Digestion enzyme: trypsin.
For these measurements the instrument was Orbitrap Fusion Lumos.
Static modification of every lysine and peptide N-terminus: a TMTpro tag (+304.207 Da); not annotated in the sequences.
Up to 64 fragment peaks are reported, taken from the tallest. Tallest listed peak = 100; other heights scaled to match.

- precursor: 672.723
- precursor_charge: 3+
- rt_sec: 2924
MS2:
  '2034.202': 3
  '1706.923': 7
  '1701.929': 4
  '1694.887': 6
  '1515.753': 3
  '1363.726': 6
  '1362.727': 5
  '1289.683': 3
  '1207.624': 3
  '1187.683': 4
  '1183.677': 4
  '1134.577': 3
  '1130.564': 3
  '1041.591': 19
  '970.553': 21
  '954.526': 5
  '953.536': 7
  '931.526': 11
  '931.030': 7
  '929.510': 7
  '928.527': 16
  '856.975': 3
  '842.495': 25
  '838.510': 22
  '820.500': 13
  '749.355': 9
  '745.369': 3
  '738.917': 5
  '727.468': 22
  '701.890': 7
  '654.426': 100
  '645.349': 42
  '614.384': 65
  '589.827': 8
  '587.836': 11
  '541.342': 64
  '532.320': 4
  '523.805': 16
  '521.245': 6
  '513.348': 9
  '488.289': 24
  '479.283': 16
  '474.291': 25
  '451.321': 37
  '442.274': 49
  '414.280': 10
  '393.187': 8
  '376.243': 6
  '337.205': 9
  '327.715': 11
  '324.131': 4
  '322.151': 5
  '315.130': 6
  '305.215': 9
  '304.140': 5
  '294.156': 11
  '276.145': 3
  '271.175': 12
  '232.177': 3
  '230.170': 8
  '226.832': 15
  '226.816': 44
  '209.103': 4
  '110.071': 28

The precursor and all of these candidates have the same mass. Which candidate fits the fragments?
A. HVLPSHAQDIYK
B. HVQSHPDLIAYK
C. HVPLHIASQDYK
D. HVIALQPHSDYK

A, which is HVLPSHAQDIYK.

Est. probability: 99%
Interpreted peaks:
  451.32 y1
  614.38 y2
  727.47 y3
  842.50 y4
  970.55 y5
  1041.59 y6
  589.83 y7++
  1362.73 y9
  442.27 b1
  541.34 b2
  271.18 b2++
  654.43 b3
  327.72 b3++
  376.24 b4++
  838.51 b5
  488.29 b6++
  523.81 b7++
  587.84 b8++
  1289.68 b9
  645.35 b9++
  701.89 b10++
  953.54 y5-NH3
  820.50 b5-H2O
  479.28 b6-H2O++
  414.28 a1
  513.35 a2
  209.10 int HA
  304.14 int PSH-H2O
  315.13 int AQD
  322.15 int PSH
  393.19 int PSHA
  521.25 int PSHAQ
  110.07 Imm-H
  305.22 cleaved tag
  1363.73 y9 iso1